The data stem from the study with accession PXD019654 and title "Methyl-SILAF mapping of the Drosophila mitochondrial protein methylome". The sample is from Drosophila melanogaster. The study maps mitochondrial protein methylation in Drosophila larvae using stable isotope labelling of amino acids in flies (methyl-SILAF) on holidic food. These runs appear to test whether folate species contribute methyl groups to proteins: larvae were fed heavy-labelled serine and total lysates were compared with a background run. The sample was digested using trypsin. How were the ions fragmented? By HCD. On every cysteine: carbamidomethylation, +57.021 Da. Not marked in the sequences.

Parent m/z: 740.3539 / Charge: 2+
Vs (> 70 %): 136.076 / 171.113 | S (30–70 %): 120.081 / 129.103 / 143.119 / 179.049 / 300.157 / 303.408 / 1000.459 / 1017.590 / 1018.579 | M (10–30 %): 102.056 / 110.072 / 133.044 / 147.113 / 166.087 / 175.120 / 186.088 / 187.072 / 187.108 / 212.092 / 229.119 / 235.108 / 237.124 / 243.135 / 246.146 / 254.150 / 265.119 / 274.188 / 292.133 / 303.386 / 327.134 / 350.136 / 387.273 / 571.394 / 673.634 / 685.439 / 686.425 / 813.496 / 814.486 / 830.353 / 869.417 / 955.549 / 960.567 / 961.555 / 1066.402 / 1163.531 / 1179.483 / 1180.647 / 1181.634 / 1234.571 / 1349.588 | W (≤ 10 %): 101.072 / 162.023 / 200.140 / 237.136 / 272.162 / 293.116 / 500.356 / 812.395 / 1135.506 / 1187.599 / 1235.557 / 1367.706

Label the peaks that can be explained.
246.146 (y2 +NL) | 171.113 (b2 +VA) | 812.395 (b7) | 869.417 (b8 +G) | 1000.459 (b9 +M) | 1163.531 (b10 +Y) | 1234.571 (b11 +A) | 229.119 (y2-NH3) | 300.157 (y3-NH3) | 1179.483 (y10-NH3) | 143.119 (a2) | 102.056 (imm. E) | 110.072 (imm. H) | 120.081 (imm. F) | 136.076 (imm. Y)

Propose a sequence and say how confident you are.
* VALEFHDGMYANL (confidence 99%)

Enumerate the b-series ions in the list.
b2, b7, b8, b9, b10 and b11.

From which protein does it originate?
Succinyl-CoA:3-ketoacid-coenzyme A transferase, mitochondrial (Scot, Q9W058), residues 305 to 317; number of other genes with the same peptide: 1.

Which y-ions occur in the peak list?
y2.